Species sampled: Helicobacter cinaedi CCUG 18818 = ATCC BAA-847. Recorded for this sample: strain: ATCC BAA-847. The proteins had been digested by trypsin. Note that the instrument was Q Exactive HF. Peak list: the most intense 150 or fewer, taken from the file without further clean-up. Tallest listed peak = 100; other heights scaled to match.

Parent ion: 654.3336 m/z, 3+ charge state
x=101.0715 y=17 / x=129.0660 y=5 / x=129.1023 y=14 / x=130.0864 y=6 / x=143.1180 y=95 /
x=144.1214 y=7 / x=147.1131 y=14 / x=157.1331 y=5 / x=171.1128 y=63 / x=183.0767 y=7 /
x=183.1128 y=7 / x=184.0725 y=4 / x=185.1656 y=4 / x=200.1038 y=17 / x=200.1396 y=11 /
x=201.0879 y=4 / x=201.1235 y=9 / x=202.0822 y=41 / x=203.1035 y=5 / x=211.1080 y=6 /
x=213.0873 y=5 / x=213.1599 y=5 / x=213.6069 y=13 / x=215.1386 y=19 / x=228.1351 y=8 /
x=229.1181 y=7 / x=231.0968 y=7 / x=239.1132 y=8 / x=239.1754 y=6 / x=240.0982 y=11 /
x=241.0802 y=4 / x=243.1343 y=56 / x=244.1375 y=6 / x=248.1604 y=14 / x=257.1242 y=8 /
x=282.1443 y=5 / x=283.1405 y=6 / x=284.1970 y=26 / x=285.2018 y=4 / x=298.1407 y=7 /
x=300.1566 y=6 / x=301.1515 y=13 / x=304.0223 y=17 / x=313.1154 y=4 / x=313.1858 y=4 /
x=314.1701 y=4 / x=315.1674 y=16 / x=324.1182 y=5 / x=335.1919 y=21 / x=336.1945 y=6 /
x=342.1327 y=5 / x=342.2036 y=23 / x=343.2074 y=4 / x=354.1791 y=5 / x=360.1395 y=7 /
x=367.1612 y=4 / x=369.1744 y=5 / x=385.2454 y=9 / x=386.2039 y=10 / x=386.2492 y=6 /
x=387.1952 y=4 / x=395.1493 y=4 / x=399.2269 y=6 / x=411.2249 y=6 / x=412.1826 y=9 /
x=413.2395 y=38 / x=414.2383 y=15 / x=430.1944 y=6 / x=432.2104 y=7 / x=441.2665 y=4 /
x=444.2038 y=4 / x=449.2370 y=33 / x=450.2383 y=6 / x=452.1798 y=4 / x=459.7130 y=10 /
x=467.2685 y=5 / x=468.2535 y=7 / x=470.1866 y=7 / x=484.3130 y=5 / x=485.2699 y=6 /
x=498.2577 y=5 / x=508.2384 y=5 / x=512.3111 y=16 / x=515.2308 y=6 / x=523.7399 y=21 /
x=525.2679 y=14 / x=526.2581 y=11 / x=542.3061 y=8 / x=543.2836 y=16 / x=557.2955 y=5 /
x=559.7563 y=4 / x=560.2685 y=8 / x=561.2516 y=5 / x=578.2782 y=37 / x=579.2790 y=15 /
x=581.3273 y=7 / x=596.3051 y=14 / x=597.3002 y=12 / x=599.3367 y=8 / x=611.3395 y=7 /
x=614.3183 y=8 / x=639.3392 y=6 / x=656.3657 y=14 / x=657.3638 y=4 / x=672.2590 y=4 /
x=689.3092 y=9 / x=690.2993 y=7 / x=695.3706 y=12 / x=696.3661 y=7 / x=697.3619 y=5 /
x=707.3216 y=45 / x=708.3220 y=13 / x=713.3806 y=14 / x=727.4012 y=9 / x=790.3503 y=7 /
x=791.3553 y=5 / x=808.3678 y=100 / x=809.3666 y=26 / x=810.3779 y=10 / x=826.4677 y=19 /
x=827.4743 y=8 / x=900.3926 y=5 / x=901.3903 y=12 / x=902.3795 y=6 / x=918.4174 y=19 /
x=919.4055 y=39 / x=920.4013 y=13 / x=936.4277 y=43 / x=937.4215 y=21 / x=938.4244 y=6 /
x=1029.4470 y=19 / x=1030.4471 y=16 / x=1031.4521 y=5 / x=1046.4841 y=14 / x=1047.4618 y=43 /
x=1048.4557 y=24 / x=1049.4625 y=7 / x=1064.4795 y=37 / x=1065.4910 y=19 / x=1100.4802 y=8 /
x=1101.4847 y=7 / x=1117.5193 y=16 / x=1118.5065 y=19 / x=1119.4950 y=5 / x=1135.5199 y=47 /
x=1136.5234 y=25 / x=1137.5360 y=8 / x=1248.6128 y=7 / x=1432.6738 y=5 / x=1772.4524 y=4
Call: AVIEVSNIAQQTEENSTK
How sure: high, 99%
Close rivals: -
Modifications: none | Formula: C81H137N23O33 | Species: Helicobacter cinaedi | Measured neutral mass: 1959.979 Da
Peak assignments:
ion	m/z
y(7)+	808.37
a(2)+	143.12
b(2)+	171.11
int. IE	243.13
y(10)+	1135.52
y(6)+	707.32
y(9)-NH3+	1047.46
y(8)+	936.43
int. SN	202.08
y(8)-NH3+	919.41
b(4)+	413.24
y(9)+	1064.48
y(5)+	578.28
y(4)+	449.24
y(7)+ isotope	809.37
b(3)+	284.20
y(10)+ isotope	1136.52
int. VIE	342.20
y(3)+	335.19
y(9)-H2O++	523.74
int. IE-CO	215.14
y(9)+ isotope	1065.49
y(8)-H2O+	918.42
y(10)-NH3+	1118.51
b(8)+	826.47
imm Q	101.07
int. AQ	200.10
int. SNI	315.17
y(10)-H2O+	1117.52
b(5)+	512.31
y(5)+ isotope	579.28
y(1)-H2O+	129.10
y(9)-H2O+	1046.48
y(2)+	248.16
y(1)+	147.11
b(7)+	713.38
y(6)+ isotope	708.32
int. VSN	301.15
y(8)-NH3+ isotope	920.40
b(7)-H2O+	695.37
int. NI-CO	200.14
int. SNIA	386.20
y(8)-H2O++	459.71
a(4)+	385.25
int. EV-CO	201.12
y(6)-H2O+	689.31
y(10)+ 2nd isotope	1137.54
y(5)-H2O+	560.27
int. NI	228.14
b(8)+ isotope	827.47
b(6)+	599.34
int. QQ	257.12
y(4)-NH3+	432.21
b(6)-H2O+	581.33
int. EV	229.12
y(6)-NH3+	690.30
int. TE	231.10
y(7)-H2O+	790.35
int. TEE	360.14
a(2)+ isotope	144.12
y(11)+	1248.61
y(1)-NH3+	130.09
y(3)+ isotope	336.19
y(4)+ isotope	450.24
int. VSN-H2O	283.14
int. IE isotope	244.14
int. EVSN	430.19
int. EV-H2O	211.11
int. TE-CO	203.10
y(5)-NH3+	561.25
a(5)+	484.31
int. VI	213.16
int. TE-H2O	213.09
y(7)-H2O+ isotope	791.36
int. VI-CO	185.17
int. IAQ	313.19
int. VIE isotope	343.21
int. SN-H2O	184.07
b(3)+ isotope	285.20
y(10)-NH3++	559.76